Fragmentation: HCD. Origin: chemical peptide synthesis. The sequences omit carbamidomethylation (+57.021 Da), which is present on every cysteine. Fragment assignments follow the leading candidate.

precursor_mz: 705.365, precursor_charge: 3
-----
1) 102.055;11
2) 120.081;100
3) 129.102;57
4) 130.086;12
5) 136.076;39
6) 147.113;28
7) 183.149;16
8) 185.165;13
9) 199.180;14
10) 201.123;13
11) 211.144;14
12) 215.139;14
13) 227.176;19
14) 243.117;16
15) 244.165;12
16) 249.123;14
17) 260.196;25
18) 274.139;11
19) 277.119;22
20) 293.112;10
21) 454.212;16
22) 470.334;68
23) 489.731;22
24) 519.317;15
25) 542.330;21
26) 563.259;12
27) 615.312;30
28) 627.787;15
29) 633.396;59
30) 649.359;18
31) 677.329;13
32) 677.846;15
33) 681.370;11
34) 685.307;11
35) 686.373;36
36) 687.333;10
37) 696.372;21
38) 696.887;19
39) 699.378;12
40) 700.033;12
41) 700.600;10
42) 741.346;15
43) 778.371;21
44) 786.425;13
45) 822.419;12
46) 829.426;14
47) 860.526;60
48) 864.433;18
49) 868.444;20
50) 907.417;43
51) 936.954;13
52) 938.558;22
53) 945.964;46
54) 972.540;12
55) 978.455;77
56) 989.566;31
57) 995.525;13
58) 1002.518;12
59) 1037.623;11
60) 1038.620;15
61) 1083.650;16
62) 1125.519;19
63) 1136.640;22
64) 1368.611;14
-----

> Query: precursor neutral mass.
2113.073 Da. Working: subtract the proton mass 1.00728 from the m/z, then multiply by 3.

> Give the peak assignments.
y(1) 147.113, y(2) 260.196, y(4) 470.334, y(5) 633.396, y(7) 860.526, y(8) 989.566, y(9) 1136.640, b(5) 615.312, b(6) 778.371, b(7) 907.417, b(7)++ 454.212, b(8) 978.455, b(8)++ 489.731, b(9) 1125.519, b(9)++ 563.259, b(10)++ 627.787, b(11) 1368.611, b(12)++ 741.346, y(1)-H2O 129.102, y(1)-NH3 130.086, y(8)-NH3 972.540, a(1) 102.055, PI-CO internal 183.149, IL-CO internal 199.180, PI internal 211.144, IL internal 227.176, FE-CO internal 249.123, FE internal 277.119, YE internal 293.112, Imm-F 120.081, Imm-Y 136.076

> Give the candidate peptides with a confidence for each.
ERSEIYEAFENIYPILK
Confidence: firm

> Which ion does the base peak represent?
Peak m/z 120.081 -> Imm-F: the immonium ion of phenylalanine.